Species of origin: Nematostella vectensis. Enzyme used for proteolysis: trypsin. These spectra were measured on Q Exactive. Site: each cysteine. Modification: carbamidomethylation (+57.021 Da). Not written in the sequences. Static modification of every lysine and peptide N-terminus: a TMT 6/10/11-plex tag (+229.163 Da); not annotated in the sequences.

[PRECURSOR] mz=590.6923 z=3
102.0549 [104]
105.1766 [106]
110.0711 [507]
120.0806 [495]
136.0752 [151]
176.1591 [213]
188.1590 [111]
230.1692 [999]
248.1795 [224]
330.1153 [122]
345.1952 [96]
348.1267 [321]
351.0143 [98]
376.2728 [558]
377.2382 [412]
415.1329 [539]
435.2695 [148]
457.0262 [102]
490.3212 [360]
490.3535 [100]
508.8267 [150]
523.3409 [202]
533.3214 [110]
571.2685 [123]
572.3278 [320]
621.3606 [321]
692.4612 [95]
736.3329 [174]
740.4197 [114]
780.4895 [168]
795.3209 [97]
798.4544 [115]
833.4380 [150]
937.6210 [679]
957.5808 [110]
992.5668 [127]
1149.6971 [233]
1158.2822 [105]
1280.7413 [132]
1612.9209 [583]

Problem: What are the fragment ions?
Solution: y1 (376.2728), y4 (937.6210), y6 (1149.6971), y7 (1280.7413), b1 (377.2382), b2 (490.3212), b3 (621.3606), b5 (833.4380), imm(F) (120.0806), cleaved tag (230.1692)

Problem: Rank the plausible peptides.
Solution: FLMPDGFKK
ID confidence: 98%

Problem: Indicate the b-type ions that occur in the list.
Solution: b1, b2, b3 and b5.